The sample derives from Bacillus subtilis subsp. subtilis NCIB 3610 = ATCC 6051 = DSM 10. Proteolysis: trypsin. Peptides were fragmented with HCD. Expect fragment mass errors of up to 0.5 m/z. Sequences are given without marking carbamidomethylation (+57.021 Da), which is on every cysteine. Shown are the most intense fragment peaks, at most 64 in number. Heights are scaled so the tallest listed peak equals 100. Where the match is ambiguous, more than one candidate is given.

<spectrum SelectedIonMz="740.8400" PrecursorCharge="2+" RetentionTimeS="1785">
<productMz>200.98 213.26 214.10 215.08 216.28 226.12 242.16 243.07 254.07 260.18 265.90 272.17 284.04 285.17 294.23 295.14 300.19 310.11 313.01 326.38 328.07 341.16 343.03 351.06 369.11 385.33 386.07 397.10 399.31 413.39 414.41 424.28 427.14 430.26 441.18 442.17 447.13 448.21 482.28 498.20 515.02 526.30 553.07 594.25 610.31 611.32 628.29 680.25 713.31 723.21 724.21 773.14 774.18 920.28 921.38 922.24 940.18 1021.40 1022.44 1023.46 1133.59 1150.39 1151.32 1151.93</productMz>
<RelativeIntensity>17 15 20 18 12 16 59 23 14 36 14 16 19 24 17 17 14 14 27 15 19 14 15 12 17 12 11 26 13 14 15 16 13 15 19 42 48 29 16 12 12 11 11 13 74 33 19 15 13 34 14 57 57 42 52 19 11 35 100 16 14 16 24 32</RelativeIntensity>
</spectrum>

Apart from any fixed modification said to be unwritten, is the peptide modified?
None.

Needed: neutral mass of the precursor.
Applying (m/z − 1.00728) × 2 yields 1479.665 Da.

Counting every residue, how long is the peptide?
A total of 13 residues.

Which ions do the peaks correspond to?
| m/z | ion |
|---|---|
| 447.13 | y4 |
| 610.31 | y5 +Y |
| 773.14 | y6 +Y |
| 920.28 | y7 +F |
| 1021.40 | y8 +T |
| 1150.39 | y9 +E |
| 260.18 | b3 +TGT |
| 242.16 | b3-H2O |
| 313.01 | b4-H2O |
| 442.17 | b5-H2O |
| 611.32 | y5 M+1 |

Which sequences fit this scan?
TGTAETFYYGTNR (confidence 0.99)

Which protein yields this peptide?
Penicillin-binding protein H (pbpH, Q796K8), residues 632 to 644.

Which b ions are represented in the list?
b3.

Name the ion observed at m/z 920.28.
m/z 920.28 = y7; the last 7 residues (FYYGTNR), charge 1+.